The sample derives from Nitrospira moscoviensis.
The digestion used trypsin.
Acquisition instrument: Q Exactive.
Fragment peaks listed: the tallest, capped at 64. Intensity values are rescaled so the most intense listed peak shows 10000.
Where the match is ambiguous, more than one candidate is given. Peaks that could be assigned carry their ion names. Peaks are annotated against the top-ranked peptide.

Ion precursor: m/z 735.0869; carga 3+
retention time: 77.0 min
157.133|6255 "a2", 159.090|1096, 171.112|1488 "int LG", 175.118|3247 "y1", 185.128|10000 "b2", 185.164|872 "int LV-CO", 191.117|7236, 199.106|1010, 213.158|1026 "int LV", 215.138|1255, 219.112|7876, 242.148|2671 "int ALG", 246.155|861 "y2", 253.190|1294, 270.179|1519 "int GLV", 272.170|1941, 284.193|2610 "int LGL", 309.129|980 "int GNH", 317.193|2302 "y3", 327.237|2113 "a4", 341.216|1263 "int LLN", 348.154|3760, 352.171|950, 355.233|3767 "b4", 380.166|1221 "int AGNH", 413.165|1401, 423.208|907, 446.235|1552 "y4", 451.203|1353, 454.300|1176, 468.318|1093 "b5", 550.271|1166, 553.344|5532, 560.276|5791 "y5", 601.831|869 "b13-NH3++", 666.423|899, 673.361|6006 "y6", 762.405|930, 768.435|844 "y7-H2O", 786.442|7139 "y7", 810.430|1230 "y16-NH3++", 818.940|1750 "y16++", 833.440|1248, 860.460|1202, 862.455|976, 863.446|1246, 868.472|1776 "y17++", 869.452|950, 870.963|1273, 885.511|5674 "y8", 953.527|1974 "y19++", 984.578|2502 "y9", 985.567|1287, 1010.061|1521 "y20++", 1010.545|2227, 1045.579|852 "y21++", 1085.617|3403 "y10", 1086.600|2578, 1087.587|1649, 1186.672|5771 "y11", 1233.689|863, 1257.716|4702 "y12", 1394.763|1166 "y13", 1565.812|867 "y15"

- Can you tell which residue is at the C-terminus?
  R (arginine).

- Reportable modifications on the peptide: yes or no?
  No reportable modification.

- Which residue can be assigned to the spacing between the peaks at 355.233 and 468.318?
  That is a gap of 113.085, so it matches leucine or isoleucine (L/I) (residue mass 113.084).

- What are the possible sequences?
  IALGLVAGNHATTVVLLNEAAR (prob. 99%)

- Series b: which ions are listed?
  b2, b4 and b5.

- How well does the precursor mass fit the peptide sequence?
  From the calculated m/z, 735.0901, an error of -4.3 ppm follows.